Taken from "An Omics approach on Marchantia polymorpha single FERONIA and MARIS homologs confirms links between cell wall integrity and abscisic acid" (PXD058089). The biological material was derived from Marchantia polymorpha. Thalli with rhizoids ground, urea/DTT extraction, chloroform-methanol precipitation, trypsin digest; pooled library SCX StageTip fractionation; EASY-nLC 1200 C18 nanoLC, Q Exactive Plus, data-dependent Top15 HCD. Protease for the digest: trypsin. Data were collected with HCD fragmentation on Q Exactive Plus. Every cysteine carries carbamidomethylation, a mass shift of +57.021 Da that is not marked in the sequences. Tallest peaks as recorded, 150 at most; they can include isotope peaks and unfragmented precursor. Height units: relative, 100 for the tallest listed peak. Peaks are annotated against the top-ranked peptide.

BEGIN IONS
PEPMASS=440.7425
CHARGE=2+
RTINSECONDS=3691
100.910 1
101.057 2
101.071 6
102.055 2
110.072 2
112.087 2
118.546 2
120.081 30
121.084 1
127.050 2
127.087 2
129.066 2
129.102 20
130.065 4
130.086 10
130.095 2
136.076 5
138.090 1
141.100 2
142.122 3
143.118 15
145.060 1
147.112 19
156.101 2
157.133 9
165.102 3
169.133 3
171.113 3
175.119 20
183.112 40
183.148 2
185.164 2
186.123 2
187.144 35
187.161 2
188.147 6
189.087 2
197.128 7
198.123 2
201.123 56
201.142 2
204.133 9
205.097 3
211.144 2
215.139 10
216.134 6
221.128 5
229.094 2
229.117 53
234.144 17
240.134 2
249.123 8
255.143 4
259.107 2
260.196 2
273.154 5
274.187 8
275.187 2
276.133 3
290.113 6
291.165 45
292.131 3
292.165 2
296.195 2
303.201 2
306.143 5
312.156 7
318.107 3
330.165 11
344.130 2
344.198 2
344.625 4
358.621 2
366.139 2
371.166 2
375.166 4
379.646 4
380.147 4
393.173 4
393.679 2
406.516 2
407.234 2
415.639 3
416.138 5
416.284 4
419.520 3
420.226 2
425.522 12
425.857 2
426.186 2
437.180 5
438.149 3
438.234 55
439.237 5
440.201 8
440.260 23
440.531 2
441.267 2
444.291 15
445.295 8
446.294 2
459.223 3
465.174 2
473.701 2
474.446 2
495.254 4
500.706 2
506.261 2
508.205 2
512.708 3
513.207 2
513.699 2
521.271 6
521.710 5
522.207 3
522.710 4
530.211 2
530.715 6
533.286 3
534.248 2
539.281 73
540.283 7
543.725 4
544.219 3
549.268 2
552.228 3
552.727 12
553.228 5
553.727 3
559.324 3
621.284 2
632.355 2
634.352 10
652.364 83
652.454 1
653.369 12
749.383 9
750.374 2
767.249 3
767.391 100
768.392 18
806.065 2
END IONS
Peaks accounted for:
- immonium F, 120.081
- immonium F isotope, 121.084
- int. GS-H2O, 127.050
- y(1)-H2O, 129.102
- y(1)-NH3, 130.086
- int. GS, 145.060
- y(1), 147.112
- int. IT-CO, 187.144
- int. IT-CO isotope, 188.147
- int. IT-H2O, 197.128
- a(2), 201.123
- int. FG, 205.097
- int. IT, 215.139
- y(2)-H2O, 216.134
- int. TF-CO, 221.128
- b(2), 229.117
- y(2), 234.144
- int. TF, 249.123
- y(3)-H2O, 273.154
- y(3), 291.165
- int. FGS, 292.131
- int. TFG, 306.143
- int. DIT-H2O, 312.156
- int. DIT, 330.165
- int. TFGS, 393.173
- y(4)-H2O, 420.226
- y(4), 438.234
- y(4) isotope, 439.237
- y(5)-H2O, 521.271
- y(5), 539.281
- y(5) isotope, 540.283
- y(6)-H2O, 634.352
- y(6), 652.364
- y(6) isotope, 653.369
- y(7)-H2O, 749.383
- y(7), 767.391
- y(7) isotope, 768.392
Proposed sequence: LDITFGSK
Match confidence: 99%
Other candidates: none
Modified residues: none
Chemical formula: C40H65N9O13
Error: +0.3 ppm
Backbone bonds with an ion: 7 of 7
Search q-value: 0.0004
Protein's organism: Marchantia polymorpha
Precursor neutral mass: 879.470 Da
Order taken from the database: none